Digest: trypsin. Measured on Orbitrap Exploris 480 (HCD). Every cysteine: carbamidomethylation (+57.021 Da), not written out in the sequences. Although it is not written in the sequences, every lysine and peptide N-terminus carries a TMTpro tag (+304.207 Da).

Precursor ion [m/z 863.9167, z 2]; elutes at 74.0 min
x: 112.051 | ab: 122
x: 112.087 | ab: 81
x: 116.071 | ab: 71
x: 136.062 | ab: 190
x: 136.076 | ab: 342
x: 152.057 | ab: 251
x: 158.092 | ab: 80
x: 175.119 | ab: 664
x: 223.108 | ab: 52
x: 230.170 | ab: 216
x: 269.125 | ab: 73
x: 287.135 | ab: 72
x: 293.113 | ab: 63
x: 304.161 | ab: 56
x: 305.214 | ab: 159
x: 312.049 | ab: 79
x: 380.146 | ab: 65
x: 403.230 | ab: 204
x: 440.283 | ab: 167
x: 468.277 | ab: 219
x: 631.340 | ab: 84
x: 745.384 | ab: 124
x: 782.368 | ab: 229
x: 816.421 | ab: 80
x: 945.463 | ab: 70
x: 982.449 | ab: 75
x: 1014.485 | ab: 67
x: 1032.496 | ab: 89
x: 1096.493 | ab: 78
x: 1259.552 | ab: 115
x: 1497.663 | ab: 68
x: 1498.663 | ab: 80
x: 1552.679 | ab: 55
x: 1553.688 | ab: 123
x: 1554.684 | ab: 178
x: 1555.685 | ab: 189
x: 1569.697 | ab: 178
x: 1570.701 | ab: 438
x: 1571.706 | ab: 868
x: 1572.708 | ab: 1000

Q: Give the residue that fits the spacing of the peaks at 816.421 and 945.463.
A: Observed difference: 129.042. Matching residue: glutamate (E). Residue mass: 129.043.

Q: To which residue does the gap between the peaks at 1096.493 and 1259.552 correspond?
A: The match is tyrosine (Y): gap 163.059, residue mass 163.063.

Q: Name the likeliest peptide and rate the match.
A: YYNAESYEVER
P(correct): 0.99

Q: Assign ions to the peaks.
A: 112.087 = imm R-NH3, 136.076 = imm Y, 158.092 = y1-NH3, 175.119 = y1, 287.135 = y2-NH3, 304.161 = y2, 305.214 = whole tag, 380.146 = int ESY, 403.230 = y3, 440.283 = a1, 468.277 = b1, 631.340 = b2, 745.384 = b3, 782.368 = y6, 816.421 = b4, 945.463 = b5, 982.449 = y8, 1014.485 = b6-H2O, 1032.496 = b6, 1096.493 = y9, 1259.552 = y10

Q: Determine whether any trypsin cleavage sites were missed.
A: None were missed.

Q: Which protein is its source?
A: ATP-binding cassette sub-family B member 6 (ABCB6, Q9NP58), residues 465 to 475.

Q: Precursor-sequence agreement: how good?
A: A theoretical m/z of 863.9158 puts the error at +1.0 ppm.